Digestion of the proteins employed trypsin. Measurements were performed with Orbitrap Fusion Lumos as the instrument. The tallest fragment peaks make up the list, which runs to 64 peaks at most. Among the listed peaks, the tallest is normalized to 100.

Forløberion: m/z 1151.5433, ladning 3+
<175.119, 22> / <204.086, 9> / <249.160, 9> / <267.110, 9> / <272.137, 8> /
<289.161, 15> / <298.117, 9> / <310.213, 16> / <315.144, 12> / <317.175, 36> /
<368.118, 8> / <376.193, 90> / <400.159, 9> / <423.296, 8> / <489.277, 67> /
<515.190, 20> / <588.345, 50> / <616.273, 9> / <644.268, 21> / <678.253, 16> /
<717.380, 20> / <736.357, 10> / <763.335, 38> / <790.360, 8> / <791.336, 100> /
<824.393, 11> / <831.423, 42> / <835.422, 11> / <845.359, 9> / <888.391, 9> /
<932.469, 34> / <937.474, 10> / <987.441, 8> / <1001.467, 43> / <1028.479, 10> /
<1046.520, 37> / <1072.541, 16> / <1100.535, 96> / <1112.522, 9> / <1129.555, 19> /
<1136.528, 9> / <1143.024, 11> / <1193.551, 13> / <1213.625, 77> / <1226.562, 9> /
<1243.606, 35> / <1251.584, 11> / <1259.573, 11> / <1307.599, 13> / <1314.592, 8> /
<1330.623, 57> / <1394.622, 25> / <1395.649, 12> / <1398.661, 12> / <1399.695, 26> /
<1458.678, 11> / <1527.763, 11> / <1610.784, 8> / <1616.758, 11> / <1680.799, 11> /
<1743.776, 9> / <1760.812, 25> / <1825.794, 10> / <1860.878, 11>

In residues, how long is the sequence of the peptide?
It contains 30 residues.

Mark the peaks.
y1 +R 175.119, y2 +N 289.161, y3 +S 376.193, y4 +I 489.277, y5 +V 588.345, y6 +E 717.380, y7 +N 831.423, y8 +T 932.469, y9 +N 1046.520, y10 +M[Oxidation] 1193.551, y11 +N 1307.599, y12 +S 1394.622, y22++ 1226.562, b5 644.268, b6 +F 791.336, b7 +P 888.391, b8 +L 1001.467, b9 +V 1100.535, b10 +I 1213.625, b11 +W 1399.695, b12 +Q 1527.763, y2-NH3 272.137, y10-CH4SO 1129.555, y11-CH4SO 1243.606, y12-CH4SO 1330.623, y15-CH4SO 1616.758, y17-CH4SO 1760.812, b13-H2O 1610.784, a2 249.160, a5 616.273, a6 763.335, a9 1072.541, int PLV 310.213, int WQ 315.144, int N[Deamidated]DH 368.118, int DHF 400.159, int PLVI 423.296, int N[Deamidated]DHF 515.190

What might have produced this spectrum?
LYN[Deamidated]DHFPLVIWQTGSGTQSNM[Oxidation]NTNEVISNR
Reliability: probable

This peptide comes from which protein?
fumarate hydratase (g.31433, A0A1B6FTT5, Cuerna arida), residues 126 to 155 (not unique: other genes encoding it, 2).